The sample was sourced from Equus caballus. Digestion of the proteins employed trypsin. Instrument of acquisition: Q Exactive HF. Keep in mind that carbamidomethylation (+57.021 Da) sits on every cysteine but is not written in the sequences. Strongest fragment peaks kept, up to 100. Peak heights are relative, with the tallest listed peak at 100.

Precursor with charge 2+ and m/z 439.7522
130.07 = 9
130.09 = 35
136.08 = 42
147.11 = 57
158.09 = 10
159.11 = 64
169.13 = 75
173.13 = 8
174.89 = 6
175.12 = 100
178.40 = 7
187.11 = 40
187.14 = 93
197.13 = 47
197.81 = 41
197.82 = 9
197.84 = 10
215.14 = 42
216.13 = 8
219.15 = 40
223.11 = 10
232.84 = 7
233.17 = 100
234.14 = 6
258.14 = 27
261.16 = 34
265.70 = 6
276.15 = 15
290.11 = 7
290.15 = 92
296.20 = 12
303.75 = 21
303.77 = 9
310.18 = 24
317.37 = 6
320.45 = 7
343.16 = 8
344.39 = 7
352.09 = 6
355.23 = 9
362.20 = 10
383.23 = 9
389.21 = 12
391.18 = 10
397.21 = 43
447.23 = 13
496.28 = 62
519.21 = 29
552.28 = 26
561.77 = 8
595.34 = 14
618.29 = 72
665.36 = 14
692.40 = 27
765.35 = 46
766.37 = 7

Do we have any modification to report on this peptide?
Negative.

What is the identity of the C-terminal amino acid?
K (lysine).

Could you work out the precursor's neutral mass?
From (m/z − 1.00728) × 2 we get 877.490 Da.

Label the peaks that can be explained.
159.11 is a2, 496.28 is y4, 147.11 is y1, 397.21 is y3, 136.08 is immonium Y, 187.11 is b2, 130.09 is y1-17, 692.40 is y6, 310.18 is y2, 595.34 is y5, 296.20 is internal PVV, 355.23 is a4, 383.23 is b4

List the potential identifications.
1) VSPVVSYK | almost certain, 99%

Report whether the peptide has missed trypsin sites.
No, none.

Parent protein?
Integrin alpha-V (FAM171B, A0A5F5PGU3), residues 720 to 727.

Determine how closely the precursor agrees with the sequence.
The calculated m/z equals 439.7527; accordingly, the error equals -1.2 ppm.